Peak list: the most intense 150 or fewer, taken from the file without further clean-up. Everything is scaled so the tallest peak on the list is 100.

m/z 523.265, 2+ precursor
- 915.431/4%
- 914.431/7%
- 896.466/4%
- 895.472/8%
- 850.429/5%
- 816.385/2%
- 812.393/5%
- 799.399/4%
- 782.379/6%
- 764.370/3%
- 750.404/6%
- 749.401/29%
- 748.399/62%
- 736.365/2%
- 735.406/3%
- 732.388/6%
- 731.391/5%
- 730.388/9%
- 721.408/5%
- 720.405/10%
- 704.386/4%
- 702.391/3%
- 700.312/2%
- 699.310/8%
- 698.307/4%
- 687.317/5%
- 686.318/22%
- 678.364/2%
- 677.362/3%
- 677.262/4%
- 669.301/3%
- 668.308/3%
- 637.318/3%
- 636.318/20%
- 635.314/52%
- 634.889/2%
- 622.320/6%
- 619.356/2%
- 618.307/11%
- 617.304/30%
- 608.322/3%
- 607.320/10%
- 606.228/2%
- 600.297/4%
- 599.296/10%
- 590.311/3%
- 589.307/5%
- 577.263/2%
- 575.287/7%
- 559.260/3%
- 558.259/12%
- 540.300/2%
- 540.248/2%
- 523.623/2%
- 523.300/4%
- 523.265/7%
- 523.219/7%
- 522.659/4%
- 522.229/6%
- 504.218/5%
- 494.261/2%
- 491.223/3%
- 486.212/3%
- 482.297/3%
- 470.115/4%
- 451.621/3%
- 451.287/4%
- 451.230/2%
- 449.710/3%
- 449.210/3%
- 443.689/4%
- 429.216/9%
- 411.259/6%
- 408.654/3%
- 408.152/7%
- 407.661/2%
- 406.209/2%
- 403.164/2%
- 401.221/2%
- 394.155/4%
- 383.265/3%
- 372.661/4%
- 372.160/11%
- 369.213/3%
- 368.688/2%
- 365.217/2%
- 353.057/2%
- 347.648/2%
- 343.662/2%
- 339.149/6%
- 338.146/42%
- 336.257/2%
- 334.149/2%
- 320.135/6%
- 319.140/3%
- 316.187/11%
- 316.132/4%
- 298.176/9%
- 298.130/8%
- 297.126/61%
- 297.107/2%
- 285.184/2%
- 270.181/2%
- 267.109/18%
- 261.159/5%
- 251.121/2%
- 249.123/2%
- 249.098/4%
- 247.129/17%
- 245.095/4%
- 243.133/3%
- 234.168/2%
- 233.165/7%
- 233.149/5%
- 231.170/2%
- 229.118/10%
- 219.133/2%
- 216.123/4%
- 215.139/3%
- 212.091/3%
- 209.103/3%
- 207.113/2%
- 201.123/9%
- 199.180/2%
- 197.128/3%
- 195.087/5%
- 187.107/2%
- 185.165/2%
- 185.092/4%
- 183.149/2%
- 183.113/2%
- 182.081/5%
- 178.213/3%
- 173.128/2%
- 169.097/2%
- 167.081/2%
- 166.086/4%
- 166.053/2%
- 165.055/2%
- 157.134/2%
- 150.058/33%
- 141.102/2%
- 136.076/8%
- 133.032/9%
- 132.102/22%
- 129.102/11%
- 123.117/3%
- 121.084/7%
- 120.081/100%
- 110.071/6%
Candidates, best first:
1. M(+15.99)PALEQLDL | 99%
Modifications: oxidation on M1
Chemical formula: C45H76N10O16S
Explained intensity: 16%
Backbone bonds with an ion: 7 of 8
Protein's organism: Homo sapiens
Precursor neutral mass: 1044.515 Da
Order not fixed by the main ion series: M1-P2
Peak labels: 132.10 y1, 229.12 y2-18, 245.10 b2, 247.13 y2, 316.13 b3, 365.22 b4-64, 401.22 a4, 429.22 b4, 494.26 b5-64, 523.27 precursor^2, 540.25 b5-18, 558.26 b5, 559.26 b5 iso1, 599.30 y5-18, 600.30 y5-18 iso1, 622.32 b6-64, 668.31 b6-18, 686.32 b6, 687.32 b6 iso1, 735.41 b7-64, 782.38 b7-17, 799.40 b7, 850.43 b8-64, 914.43 b8, 915.43 b8 iso1

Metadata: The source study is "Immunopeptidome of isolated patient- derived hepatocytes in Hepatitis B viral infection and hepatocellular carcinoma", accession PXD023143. Species sampled: Homo sapiens. Conditions of this sample: extract: HLA-I bound peptides (immunoprecipitation). Digestion protocol: none (no protease). The measurements used Orbitrap Fusion Lumos as the mass spectrometer and HCD for fragmentation.